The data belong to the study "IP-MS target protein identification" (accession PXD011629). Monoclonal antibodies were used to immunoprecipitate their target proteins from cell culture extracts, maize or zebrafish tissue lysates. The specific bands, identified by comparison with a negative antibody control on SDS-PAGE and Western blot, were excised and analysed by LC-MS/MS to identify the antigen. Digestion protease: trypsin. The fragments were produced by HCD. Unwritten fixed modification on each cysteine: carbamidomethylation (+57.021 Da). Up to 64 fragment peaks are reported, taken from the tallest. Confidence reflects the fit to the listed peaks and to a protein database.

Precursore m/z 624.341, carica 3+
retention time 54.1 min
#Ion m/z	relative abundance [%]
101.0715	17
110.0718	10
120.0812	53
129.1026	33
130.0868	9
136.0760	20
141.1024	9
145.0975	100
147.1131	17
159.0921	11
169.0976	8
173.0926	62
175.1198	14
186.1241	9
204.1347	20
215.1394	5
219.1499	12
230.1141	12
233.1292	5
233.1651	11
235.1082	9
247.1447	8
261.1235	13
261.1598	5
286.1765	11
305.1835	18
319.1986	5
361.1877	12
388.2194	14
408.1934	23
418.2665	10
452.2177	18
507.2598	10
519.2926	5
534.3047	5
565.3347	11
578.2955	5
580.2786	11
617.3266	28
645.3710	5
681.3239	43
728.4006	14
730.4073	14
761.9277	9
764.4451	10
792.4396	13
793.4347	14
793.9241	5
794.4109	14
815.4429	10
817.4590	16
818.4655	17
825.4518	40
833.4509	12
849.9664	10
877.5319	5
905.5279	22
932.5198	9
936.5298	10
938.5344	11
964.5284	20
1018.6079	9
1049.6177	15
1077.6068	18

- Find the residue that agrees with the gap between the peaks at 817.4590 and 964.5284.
  The spacing of 147.0694 matches phenylalanine (F), whose residue mass is 147.0684.

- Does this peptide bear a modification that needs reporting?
  Yes, namely oxidation on M13.

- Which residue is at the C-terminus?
  Lysine [K].

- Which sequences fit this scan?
  * TALFIRDFLITQM[Oxidation]TGK (prob. 99%)

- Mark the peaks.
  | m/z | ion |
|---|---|
| 101.0715 | imm(Q) |
| 120.0812 | imm(F) |
| 129.1026 | y1-H2O |
| 130.0868 | y1-NH3 |
| 145.0975 | a2 |
| 147.1131 | y1 |
| 173.0926 | b2 |
| 186.1241 | y2-H2O |
| 204.1347 | y2 |
| 215.1394 | IT internal |
| 230.1141 | TQ internal |
| 233.1651 | LF-CO internal |
| 261.1598 | LF internal |
| 286.1765 | b3 |
| 305.1835 | y3 |
| 388.2194 | y4-CH4SO |
| 452.2177 | y4 |
| 580.2786 | y5 |
| 617.3266 | y6-CH4SO |
| 681.3239 | y6 |
| 730.4073 | y7-CH4SO |
| 793.4347 | y13^2 |
| 794.4109 | y7 |
| 817.4590 | b7 |
| 818.4655 | b7+i |
| 849.9664 | y14^2 |
| 936.5298 | a8 |
| 964.5284 | b8 |
| 1049.6177 | a9 |
| 1077.6068 | b9 |
Likely also present: SKGVFVQSVLPYFVATK/3 at m/z 624.02, with y3 319.1986, y4 418.2665, b5 519.2926, y5 565.3347, y6 728.4006, y7 825.4518, b8 833.4509, b9 932.5198, y8 938.5344